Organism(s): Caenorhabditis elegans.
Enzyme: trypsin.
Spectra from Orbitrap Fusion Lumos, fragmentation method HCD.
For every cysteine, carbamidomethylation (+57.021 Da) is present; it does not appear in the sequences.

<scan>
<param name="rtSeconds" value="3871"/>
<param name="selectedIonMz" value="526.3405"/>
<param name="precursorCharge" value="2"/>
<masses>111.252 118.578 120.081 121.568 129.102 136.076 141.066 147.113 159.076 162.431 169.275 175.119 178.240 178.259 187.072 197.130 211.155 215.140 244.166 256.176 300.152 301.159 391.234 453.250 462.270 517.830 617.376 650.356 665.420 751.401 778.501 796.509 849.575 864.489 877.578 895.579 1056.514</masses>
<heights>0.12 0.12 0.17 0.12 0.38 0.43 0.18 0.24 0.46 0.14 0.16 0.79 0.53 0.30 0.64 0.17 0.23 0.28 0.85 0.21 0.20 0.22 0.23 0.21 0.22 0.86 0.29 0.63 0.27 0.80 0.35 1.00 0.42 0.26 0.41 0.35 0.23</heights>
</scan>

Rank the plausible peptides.
RVPLGAALVR
Est. probability: 0.99
Runners-up: none close

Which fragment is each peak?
{"796.51": "y8", "517.83": "precursor-17(2+)", "175.12": "y1", "849.58": "a9", "877.58": "b9", "778.50": "b8", "895.58": "y9", "665.42": "b7", "256.18": "b2"}

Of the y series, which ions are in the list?
y1, y8 and y9.

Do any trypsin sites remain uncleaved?
missed=1; after R1.

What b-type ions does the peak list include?
b2, b7, b8 and b9.

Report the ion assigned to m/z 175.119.
That peak, m/z 175.119, is y1: the last residue (R), charge 1+.